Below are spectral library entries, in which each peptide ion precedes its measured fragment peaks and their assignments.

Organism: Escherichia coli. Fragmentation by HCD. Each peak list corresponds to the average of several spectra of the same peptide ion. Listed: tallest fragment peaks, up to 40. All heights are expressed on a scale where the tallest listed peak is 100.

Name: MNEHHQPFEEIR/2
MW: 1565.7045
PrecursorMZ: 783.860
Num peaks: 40
110.072 32 H immonium
129.101 6
175.119 23 y1
215.104 9
217.119 20
235.119 7
246.089 7 b2
249.097 8
266.124 12 int HQ
275.124 9 int HH
288.203 34 y2
314.172 59
417.242 10 y3
484.196 14 a4
512.195 26 b4
528.267 10 y8²⁺
573.311 9
596.800 28 y9²⁺
597.294 11 y9²⁺ M+1
621.258 22 a5
649.253 28 b5
666.273 8
717.391 7
718.337 7 y11²⁺
723.827 8
751.365 8
754.396 7
756.450 13
766.347 7
774.854 19 precursor-H2O²⁺
775.349 33 precursor-NH3²⁺
777.312 34 b6
790.410 100 y6
900.460 8 y7-H2O
901.446 20 y7-NH3
918.469 46 y7
946.108 11
1055.527 59 y8
1192.565 6 y9
1279.495 7 b10
Chance of being right: 99%